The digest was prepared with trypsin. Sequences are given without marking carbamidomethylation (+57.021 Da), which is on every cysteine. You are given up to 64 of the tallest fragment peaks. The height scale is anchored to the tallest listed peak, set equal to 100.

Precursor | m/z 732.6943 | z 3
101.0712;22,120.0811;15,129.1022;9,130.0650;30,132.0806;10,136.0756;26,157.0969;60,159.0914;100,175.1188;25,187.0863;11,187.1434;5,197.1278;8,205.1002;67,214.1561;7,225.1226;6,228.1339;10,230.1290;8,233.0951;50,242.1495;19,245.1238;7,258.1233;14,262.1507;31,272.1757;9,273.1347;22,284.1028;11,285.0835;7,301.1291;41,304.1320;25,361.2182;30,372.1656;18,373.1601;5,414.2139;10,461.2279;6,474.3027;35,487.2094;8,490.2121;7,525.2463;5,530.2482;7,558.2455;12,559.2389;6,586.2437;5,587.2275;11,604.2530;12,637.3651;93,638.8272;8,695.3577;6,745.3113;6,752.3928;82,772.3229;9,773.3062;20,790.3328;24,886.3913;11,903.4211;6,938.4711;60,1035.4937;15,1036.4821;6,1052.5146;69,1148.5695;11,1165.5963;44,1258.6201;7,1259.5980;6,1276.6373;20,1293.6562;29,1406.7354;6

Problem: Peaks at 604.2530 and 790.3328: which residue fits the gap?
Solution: gap=186.0798; residue=tryptophan (W); residue mass=186.0793

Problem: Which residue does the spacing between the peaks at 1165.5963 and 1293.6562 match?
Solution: For a gap of 128.0599, the match is glutamine (Q), with residue mass 128.0586.

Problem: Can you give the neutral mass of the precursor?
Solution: 2195.061 Da, found by subtracting 1.00728 from the m/z and multiplying the difference by 3.

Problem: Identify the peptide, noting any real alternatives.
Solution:
1) TMAWNWIQLNWDYLVSR | 0.99

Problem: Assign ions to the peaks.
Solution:
y1 175.1188
y2 262.1507
y3 361.2182
y4 474.3027
y5 637.3651
y6 752.3928
y7 938.4711
y8 1052.5146
y9 1165.5963
y10 1293.6562
y11 1406.7354
b2 233.0951
b3 304.1320
b4 490.2121
b5 604.2530
b6 790.3328
b7 903.4211
y2-NH3 245.1238
y7-NH3²⁺ 461.2279
y8-NH3 1035.4937
y9-NH3 1148.5695
y10-NH3 1276.6373
y11-NH3²⁺ 695.3577
b5-H2O 586.2437
b5-NH3 587.2275
b6-H2O 772.3229
b6-NH3 773.3062
b7-NH3 886.3913
a2 205.1002
int(IQ-CO) 214.1561
int(LN) 228.1339
int(AW-CO) 230.1290
int(IQ) 242.1495
int(AW) 258.1233
int(WN-CO) 273.1347
int(WN) 301.1291
int(AWN) 372.1656
int(NWI) 414.2139
int(WNW) 487.2094
int(AWNW) 558.2455
immonium Q 101.0712
immonium Y 136.0756
immonium W 159.0914

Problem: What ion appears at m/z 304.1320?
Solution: m/z 304.1320 corresponds to b3, i.e. the first 3 residues (TMA), charge 1+.

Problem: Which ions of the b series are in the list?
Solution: b2, b3, b4, b5, b6 and b7.